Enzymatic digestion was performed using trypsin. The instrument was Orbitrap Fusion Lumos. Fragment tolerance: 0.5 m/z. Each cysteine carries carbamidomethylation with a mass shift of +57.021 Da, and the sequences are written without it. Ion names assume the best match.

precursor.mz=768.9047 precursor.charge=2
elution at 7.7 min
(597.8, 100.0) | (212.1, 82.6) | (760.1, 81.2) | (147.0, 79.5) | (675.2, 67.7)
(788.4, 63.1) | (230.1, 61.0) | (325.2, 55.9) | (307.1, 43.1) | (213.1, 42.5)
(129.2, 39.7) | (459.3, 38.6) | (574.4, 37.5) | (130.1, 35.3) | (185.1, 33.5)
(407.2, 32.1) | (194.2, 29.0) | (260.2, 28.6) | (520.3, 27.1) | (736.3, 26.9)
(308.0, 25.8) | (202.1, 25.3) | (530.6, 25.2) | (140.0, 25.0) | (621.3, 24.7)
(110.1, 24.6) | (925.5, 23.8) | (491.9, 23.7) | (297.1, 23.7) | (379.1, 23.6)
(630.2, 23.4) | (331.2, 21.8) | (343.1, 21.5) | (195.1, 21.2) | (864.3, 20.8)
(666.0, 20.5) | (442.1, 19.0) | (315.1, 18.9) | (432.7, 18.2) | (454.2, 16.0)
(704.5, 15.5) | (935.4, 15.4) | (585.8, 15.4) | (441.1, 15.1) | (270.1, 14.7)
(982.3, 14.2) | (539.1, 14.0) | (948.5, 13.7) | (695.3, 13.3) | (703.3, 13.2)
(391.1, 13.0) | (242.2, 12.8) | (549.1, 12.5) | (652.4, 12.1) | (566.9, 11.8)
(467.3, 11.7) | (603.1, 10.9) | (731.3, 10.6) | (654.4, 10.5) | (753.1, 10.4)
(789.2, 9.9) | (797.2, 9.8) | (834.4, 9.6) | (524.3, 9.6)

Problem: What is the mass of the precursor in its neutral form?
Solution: 1535.795 Da, found by subtracting 1.00728 from the m/z and multiplying the difference by 2.

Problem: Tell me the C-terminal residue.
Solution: Lysine [K].

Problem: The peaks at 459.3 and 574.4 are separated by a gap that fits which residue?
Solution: Taking the difference yields 115.1, in agreement with aspartate (D), residue mass 115.0.

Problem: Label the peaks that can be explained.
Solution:
m/z 110.1: Imm-H
m/z 129.2: y1-18
m/z 147.0: y1
m/z 202.1: a2
m/z 212.1: b2-18
m/z 230.1: b2
m/z 242.2: y2-18
m/z 260.2: y2
m/z 325.2: b3-18
m/z 331.2: y3
m/z 343.1: b3
m/z 459.3: y4
m/z 491.9: y9^2+
m/z 574.4: y5
m/z 597.8: y11^2+
m/z 654.4: y12^2+
m/z 675.2: y6
m/z 731.3: b7-18
m/z 760.1: prec-18^2+
m/z 788.4: y7
m/z 789.2: y7 isotope
m/z 925.5: y8

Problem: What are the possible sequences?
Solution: QTLPDGHLTDQALK
Certainty: 99%

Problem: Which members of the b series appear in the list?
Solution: b2 and b3.

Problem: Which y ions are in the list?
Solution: y1, y2, y3, y4, y5, y6, y7, y8, y9, y11 and y12.

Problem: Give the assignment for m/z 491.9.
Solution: The peak at m/z 491.9 comes from y9^2+, that is, the last 9 residues (GHLTDQALK), charge 2+.